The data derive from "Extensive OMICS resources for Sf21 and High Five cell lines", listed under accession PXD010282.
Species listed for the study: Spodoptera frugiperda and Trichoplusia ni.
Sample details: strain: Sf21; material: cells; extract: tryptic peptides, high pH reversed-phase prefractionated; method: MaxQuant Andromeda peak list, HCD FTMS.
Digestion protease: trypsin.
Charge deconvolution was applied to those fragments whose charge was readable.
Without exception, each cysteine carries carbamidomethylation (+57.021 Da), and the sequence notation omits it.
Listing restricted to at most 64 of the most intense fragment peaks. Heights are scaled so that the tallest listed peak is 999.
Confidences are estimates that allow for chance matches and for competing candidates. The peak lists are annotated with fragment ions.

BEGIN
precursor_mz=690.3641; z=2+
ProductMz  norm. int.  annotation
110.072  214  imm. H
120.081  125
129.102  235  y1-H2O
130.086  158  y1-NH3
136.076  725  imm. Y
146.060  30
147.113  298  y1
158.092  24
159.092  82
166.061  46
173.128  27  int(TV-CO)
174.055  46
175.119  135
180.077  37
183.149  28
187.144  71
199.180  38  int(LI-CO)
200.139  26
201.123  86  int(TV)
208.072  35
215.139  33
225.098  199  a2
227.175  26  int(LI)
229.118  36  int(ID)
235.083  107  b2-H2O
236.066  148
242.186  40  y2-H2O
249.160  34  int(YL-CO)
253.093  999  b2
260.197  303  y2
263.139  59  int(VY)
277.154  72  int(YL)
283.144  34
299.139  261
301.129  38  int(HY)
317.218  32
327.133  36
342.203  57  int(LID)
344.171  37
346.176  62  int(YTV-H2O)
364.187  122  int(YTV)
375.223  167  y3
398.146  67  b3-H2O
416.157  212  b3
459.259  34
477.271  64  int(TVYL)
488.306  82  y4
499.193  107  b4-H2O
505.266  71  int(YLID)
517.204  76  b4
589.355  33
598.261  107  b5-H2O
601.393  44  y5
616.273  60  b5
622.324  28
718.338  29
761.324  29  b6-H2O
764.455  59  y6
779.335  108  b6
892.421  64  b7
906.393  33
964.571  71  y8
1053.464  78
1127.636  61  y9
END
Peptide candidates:
  DHYTVYLIDLK (0.99)
Modified residues: none; Elemental formula: C65H98N14O19; Calculated monoisotopic mass: 1378.7133 Da; Mass error: +0.3 ppm; Share of listed intensity explained: 78%; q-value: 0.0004; Measured neutral mass: 1378.714 Da; Order not fixed by the main ion series: D1-H2